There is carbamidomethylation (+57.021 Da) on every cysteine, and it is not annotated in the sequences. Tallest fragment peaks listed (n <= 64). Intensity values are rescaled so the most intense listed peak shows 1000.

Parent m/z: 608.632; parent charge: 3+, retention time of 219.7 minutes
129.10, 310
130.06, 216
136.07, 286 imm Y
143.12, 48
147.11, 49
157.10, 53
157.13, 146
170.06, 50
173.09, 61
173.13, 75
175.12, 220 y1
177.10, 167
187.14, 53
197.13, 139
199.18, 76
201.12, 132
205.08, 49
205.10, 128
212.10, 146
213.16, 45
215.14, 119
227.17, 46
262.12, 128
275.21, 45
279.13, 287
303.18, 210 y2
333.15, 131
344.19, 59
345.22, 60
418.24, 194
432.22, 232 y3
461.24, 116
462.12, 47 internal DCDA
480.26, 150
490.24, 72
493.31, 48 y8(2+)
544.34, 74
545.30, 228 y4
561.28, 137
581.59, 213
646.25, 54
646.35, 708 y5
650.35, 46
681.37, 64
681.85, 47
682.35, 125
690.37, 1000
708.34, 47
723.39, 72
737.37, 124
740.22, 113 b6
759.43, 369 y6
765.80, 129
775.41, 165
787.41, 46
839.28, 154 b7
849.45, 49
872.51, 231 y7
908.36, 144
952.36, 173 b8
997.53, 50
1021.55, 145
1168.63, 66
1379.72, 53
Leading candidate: YDCDADVLLLTIEQR (prob. 99%)
PTMs: only the fixed ones
Monoisotopic mass: 1822.8771 Da
Explained intensity: 33%
Neutral mass: 1822.874 Da
Probable co-eluting peptide: AGFGLPNFGQLTEAFKK [z=3] - y1 147.11, y2 275.21, b4 333.15, y6 723.39, y10 1168.63, y12 1379.72

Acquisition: Sample details: organism: Synechococcus; treatment: cyanophage infection. Cleaved with trypsin. The instrument was Q Exactive, and the fragmentation method was HCD.